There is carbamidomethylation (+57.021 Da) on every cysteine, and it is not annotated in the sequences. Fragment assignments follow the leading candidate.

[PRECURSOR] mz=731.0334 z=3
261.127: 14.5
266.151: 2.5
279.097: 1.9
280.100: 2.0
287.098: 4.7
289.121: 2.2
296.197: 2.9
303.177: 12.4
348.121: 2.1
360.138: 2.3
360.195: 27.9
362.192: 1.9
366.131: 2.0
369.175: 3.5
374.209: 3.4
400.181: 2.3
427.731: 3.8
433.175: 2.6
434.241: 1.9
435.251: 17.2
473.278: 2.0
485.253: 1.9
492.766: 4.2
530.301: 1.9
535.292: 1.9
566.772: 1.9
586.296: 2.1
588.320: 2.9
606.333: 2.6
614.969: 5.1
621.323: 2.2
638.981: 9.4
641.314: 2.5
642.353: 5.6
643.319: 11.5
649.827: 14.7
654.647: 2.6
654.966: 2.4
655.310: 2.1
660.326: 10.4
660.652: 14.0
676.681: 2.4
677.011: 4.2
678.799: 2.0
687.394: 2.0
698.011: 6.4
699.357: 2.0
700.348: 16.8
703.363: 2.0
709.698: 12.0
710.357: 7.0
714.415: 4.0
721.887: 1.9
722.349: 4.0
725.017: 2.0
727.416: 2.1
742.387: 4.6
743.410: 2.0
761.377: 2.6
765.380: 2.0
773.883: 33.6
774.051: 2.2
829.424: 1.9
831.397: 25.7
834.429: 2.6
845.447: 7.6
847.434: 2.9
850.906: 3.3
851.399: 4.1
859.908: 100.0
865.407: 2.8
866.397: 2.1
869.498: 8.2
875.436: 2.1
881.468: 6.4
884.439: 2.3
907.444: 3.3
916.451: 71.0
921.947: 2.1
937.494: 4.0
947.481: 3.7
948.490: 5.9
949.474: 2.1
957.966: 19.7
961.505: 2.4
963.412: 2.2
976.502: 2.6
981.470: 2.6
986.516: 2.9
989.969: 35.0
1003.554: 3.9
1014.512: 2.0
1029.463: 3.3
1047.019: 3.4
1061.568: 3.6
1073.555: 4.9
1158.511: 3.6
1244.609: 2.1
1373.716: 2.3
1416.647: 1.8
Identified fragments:
- 303.177: y2 +QR
- 642.353: y5 +PLE
- 869.498: y7 +AR
- 435.251: y7++
- 492.766: y8++ +D
- 621.323: y10++ +QE
- 649.827: y11++ +G
- 700.348: y12++ +T
- 773.883: y13++ +F
- 831.397: y14++ +D
- 859.908: y15++ +G
- 916.451: y16++ +L
- 989.969: y17++ +M(+15.99)
- 698.011: y18+++ +L
- 360.195: b3 +VLM(+15.99)
- 473.278: b4 +L
- 530.301: b5 +G
- 641.314: y11-NH3++
- 765.380: y13-NH3++
- 850.906: y15-H2O++
- 851.399: y15-NH3++
- 907.444: y16-H2O++
- 957.966: y17-CH4SO++
- 296.197: b3-CH4SO
- 875.436: b8-H2O
- 709.698: parent-CH4SO+++
- 261.127: int. LM(+15.99)
- 374.209: int. LM(+15.99)L
- 433.175: int. M(+15.99)LGD
Possible peptides: {"VLM(+15.99)LGDFTGQEDARPLEQR": "99%"}
PTMs: oxidation on M3 | Theoretical neutral mass: 2190.0739 Da | Intensity explained: 65% | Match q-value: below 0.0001 | Protein's organism: Myxococcus xanthus | Stretches of unproven order: Q10-E11, A13-R14, P15-E17, Q18-R19

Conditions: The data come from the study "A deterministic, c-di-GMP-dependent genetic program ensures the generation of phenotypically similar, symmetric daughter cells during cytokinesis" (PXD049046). This sample is of Myxococcus xanthus origin. Cells with biotin 100 µM and cephalexin 35 µg/ml for 4 h; RIPA lysis, streptavidin bead enrichment, on-bead trypsin digest, C18 desalting; nanoLC C18 40 min gradient, Orbitrap Exploris 480, data-dependent acquisition. Sample details: material: cells; treatment: biotin 100 µM and cephalexin 35 µg/ml; time: 4 h; medium: 1% CTT liquid medium; extract: streptavidin enrichment of biotinylated proteins, on-bead tryptic digest. Digestion enzyme: trypsin. Instrument = Orbitrap Exploris 480; fragmentation = HCD.